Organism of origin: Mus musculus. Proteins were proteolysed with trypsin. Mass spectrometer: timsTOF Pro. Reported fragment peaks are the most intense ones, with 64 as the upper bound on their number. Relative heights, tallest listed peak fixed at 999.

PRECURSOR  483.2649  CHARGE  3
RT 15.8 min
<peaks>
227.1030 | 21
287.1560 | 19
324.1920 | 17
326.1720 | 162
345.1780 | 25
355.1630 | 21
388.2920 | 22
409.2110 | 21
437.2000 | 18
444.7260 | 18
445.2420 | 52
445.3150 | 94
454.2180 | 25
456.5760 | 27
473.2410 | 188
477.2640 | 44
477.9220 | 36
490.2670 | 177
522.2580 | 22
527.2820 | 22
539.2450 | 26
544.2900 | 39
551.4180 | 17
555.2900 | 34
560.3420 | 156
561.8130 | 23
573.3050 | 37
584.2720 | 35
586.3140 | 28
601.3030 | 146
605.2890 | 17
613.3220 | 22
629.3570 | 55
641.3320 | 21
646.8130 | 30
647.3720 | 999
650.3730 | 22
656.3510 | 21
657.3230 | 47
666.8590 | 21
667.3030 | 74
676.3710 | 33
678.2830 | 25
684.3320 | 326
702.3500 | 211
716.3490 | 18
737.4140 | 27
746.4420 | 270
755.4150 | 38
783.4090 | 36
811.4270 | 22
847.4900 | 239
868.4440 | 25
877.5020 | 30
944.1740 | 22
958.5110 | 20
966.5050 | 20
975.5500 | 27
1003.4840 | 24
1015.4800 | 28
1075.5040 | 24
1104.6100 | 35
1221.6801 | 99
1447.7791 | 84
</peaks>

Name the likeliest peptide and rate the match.
PEVFQTVSDGLKK (confident, 99%)

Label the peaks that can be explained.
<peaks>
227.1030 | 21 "b2"
287.1560 | 19 "none"
324.1920 | 17 "y6^2+"
326.1720 | 162 "b3"
345.1780 | 25 "none"
355.1630 | 21 "none"
388.2920 | 22 "y3"
409.2110 | 21 "none"
437.2000 | 18 "none"
444.7260 | 18 "none"
445.2420 | 52 "none"
445.3150 | 94 "y4"
454.2180 | 25 "none"
456.5760 | 27 "none"
473.2410 | 188 "b4"
477.2640 | 44 "prec-18^3+"
477.9220 | 36 "none"
490.2670 | 177 "none"
522.2580 | 22 "none"
527.2820 | 22 "none"
539.2450 | 26 "none"
544.2900 | 39 "none"
551.4180 | 17 "none"
555.2900 | 34 "none"
560.3420 | 156 "y5"
561.8130 | 23 "y10^2+"
573.3050 | 37 "a5"
584.2720 | 35 "b5-17"
586.3140 | 28 "none"
601.3030 | 146 "b5"
605.2890 | 17 "none"
613.3220 | 22 "none"
629.3570 | 55 "none"
641.3320 | 21 "none"
646.8130 | 30 "none"
647.3720 | 999 "y6"
650.3730 | 22 "none"
656.3510 | 21 "none"
657.3230 | 47 "none"
666.8590 | 21 "y12-18^2+"
667.3030 | 74 "none"
676.3710 | 33 "none"
678.2830 | 25 "none"
684.3320 | 326 "b6-18"
702.3500 | 211 "b6"
716.3490 | 18 "none"
737.4140 | 27 "none"
746.4420 | 270 "y7"
755.4150 | 38 "none"
783.4090 | 36 "b7-18"
811.4270 | 22 "none"
847.4900 | 239 "y8"
868.4440 | 25 "none"
877.5020 | 30 "none"
944.1740 | 22 "none"
958.5110 | 20 "none"
966.5050 | 20 "none"
975.5500 | 27 "y9"
1003.4840 | 24 "b9"
1015.4800 | 28 "none"
1075.5040 | 24 "none"
1104.6100 | 35 "y10-18"
1221.6801 | 99 "y11"
1447.7791 | 84 "prec"
</peaks>